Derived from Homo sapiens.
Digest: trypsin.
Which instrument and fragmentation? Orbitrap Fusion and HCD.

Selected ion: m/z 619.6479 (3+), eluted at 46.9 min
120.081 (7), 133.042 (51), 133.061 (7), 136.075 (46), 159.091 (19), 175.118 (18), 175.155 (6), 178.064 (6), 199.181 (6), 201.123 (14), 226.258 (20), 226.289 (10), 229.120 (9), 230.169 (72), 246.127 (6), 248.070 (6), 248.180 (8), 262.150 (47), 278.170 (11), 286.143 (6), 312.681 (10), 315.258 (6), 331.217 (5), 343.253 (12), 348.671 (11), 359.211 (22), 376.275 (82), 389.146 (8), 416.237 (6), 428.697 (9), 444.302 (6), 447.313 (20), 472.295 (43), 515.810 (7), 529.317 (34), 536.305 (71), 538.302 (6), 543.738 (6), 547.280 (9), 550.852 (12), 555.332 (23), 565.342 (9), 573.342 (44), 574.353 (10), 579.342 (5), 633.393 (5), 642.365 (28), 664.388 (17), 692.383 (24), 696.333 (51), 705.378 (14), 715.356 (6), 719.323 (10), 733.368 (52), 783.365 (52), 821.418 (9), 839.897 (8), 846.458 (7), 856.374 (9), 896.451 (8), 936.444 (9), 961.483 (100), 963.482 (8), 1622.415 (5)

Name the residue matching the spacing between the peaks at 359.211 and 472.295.
The distance between the peaks is 113.084, which fits the residue mass of leucine or isoleucine (L/I), 113.084.

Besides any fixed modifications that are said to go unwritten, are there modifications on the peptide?
Yes, a TMT 6/10/11-plex tag on the N-terminus, carbamidomethylation on C4, carbamidomethylation on C9, carbamidomethylation on C10 and a TMT 6/10/11-plex tag on K11.

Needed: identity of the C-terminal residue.
Lysine, K.

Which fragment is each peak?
[(133.042, "Imm-C(cam)"), (201.123, "internal LS"), (230.169, "whole tag"), (248.070, "internal SC(cam)"), (331.217, "a1"), (348.671, "y3^2"), (359.211, "b1"), (376.275, "y1"), (389.146, "internal C(cam)LD"), (444.302, "a2"), (472.295, "b2"), (536.305, "y2"), (555.332, "b3-H2O"), (573.342, "b3"), (696.333, "y3"), (705.378, "a4"), (715.356, "b4-H2O"), (733.368, "b4"), (783.365, "y4"), (846.458, "b5"), (896.451, "y5"), (961.483, "b6")]

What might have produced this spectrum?
(tmt)-ELTC(cam)LDLSC(cam)C(cam)K(tmt)
Confidence: 0.99

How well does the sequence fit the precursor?
-1.6 ppm, based on a calculated m/z of 619.6489.

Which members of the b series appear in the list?
b1, b2, b3, b4, b5 and b6.

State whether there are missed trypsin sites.
Zero missed sites.

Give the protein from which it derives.
Leucine-rich repeat-containing protein 42 (LRRC42, Q9Y546), residues 174 to 184.